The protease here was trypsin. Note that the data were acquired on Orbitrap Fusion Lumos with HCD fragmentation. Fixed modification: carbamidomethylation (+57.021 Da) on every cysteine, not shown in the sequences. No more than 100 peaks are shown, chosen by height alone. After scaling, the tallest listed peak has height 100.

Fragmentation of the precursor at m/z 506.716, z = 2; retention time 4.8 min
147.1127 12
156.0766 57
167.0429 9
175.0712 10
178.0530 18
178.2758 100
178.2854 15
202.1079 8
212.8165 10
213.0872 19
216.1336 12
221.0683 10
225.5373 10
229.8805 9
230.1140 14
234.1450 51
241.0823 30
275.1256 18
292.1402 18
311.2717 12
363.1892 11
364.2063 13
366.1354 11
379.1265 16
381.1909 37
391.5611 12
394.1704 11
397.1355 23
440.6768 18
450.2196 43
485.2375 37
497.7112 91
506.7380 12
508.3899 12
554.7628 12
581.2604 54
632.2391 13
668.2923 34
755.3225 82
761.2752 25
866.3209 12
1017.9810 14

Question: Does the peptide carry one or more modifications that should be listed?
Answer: No, none.

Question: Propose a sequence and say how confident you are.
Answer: QESSMSESK (99%)

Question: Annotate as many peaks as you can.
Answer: 147.1127 [y(1)], 175.0712 [int. SS], 216.1336 [y(2)-18], 230.1140 [a(2)], 234.1450 [y(2)], 241.0823 [b(2)-17], 363.1892 [y(3)], 450.2196 [y(4)], 497.7112 [prec-18(2+)], 581.2604 [y(5)], 632.2391 [b(6)-18], 668.2923 [y(6)], 755.3225 [y(7)], 761.2752 [b(7)-18], 866.3209 [b(8)]

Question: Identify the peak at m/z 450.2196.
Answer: What appears at m/z 450.2196 is y(4), namely the last 4 residues (SESK), charge 1+.

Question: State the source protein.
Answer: NK-tumor recognition protein (NKTR, P30414, Homo sapiens), residues 1178 to 1186; the same sequence is also encoded elsewhere (other genes: 1).